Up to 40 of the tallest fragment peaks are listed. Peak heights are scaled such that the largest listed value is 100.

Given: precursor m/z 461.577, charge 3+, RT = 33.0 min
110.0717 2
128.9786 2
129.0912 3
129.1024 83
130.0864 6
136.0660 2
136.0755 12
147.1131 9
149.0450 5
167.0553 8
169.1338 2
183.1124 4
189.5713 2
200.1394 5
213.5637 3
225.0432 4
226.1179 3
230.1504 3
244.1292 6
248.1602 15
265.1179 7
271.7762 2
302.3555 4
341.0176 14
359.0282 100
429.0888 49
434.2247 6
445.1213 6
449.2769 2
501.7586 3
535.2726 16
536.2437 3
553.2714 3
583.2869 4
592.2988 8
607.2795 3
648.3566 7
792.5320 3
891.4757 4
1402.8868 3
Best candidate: AKYEDKLTGETK
Probability: 0.99
Modified residues: none | Formula: C60H99N15O22 | Calculated mass: 1381.7089 Da | Intensity explained: 44% | Backbone bonds with an ion: 8 of 11 | Protein match: Aminopeptidase 2, mitochondrial (APE2, P32454) | Organism: Saccharomyces cerevisiae | Measured neutral mass: 1381.709 Da | Order not fixed by the main ion series: A1-K2, Y3-E4, G9-E10
Annotated peaks: y1-H2O = 129.1024, y1-NH3 = 130.0864, imm(Y) = 136.0755, y1 = 147.1131, b2-NH3 = 183.1124, b2 = 200.1394, y2-H2O = 230.1504, y2 = 248.1602, y4 = 434.2247, y9-H2O^2+ = 501.7586, y5 = 535.2726, y10-H2O^2+ = 583.2869, y10^2+ = 592.2988, b5 = 607.2795, y6 = 648.3566, y8 = 891.4757

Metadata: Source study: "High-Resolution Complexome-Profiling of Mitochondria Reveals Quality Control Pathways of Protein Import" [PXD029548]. The sample is from Saccharomyces cerevisiae. Complexome profiling of yeast mitochondria: digitonin-solubilised mitochondrial protein assemblies were separated by blue native gel electrophoresis, the gel lane was cryo-sliced into 0.3 mm slices and each slice was analysed by quantitative LC-MS to build abundance-mass profiles for the mitochondrial proteome. The profiles were used to find assemblies and quality-control factors at the protein import gate. Experimental condition: material: isolated mitochondria; extract: digitonin-solubilised protein complexes, blue native gel slice; fraction: gel slice 113. Protein digestion was performed with trypsin. The data come from Orbitrap Exploris 480.